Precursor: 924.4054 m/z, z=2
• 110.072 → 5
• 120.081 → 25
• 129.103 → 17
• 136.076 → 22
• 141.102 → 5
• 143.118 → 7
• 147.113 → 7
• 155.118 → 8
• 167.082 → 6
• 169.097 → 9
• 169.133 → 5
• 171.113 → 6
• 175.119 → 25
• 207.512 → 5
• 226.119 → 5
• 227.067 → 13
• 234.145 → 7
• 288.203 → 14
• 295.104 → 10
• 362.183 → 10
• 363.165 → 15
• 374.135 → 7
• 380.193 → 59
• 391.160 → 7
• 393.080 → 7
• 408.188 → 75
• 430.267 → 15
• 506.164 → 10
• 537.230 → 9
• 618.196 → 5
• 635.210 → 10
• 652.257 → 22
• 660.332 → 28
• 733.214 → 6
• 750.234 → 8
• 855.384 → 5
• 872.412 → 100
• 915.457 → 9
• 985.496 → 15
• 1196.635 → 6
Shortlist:
1. [Gln->pyro-Glu]-QNS[Phospho]IEDLIPDNEELR (99%)
Formula: C74H119N20O33P
Theoretical neutral mass: 1846.7986 Da
Error: -1.3 ppm
Share of listed intensity explained: 55%
Organism: Neurospora crassa
Measured neutral mass: 1846.796 Da
Peak identities: 175.119 -> y1 +R; 288.203 -> y2 +L; 660.332 -> y5 +NEE; 872.412 -> y7 +PD; 985.496 -> y8 +I; 393.080 -> b3 +[Gln->pyro-Glu]-QNS[Phospho]; 506.164 -> b4 +I; 635.210 -> b5 +E; 750.234 -> b6 +D; 855.384 -> y7-NH3; 295.104 -> b3-H3PO4; 408.188 -> b4-H3PO4; 537.230 -> b5-H3PO4; 652.257 -> b6-H3PO4; 733.214 -> b6-NH3

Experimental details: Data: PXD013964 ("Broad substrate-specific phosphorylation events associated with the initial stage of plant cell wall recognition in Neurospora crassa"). Organism of origin: Neurospora crassa. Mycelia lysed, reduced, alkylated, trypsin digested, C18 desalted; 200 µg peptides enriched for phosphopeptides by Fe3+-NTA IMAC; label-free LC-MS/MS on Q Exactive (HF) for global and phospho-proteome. The enzyme used for digestion was trypsin.